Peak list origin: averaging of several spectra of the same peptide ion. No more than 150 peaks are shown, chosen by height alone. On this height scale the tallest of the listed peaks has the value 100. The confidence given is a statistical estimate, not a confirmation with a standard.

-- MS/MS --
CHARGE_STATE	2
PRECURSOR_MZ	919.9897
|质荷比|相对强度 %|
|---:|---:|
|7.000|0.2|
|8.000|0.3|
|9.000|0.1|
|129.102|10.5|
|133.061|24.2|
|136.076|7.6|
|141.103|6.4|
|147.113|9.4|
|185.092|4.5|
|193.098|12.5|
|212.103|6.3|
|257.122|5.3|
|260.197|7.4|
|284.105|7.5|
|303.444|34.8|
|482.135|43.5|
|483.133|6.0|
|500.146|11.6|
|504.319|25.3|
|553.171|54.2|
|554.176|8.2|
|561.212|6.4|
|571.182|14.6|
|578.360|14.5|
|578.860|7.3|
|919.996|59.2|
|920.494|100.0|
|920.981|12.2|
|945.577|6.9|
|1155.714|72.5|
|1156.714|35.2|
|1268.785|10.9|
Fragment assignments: 147.113 = y1 +K | 260.197 = y2 +L | 504.319 = y4 +PF | 945.577 = y8 | 1155.714 = y10 +PL | 578.360 = y10++ | 500.146 = b5 | 571.182 = b6 +A | 129.102 = y1-H2O | 482.135 = b5-H2O | 553.171 = b6-H2O | 919.996 = p++ | 185.092 = int PS | 483.133 = b5-H2O isotope | 554.176 = b6-H2O isotope | 578.860 = y10++ isotope | 920.494 = p++ isotope | 920.981 = p++ 2nd isotope | 1156.714 = y10 isotope
Best candidate: C(+39.99)DGPSALPLAKLEPFLK
Confidence in the match: highly likely, 90%
Modified residues: cyclised carbamidomethylation on C1
Explained intensity: 80%
From protein: 2-dehydro-3-deoxyphosphooctonate aldolase (kdsA, P0A715)
Protein's organism: Escherichia coli
Order not fixed by the main ion series: C1-S5, P8-L9, A10-E13, P14-F15

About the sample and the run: Sampled organism(s): Escherichia coli. Peptides were fragmented with HCD.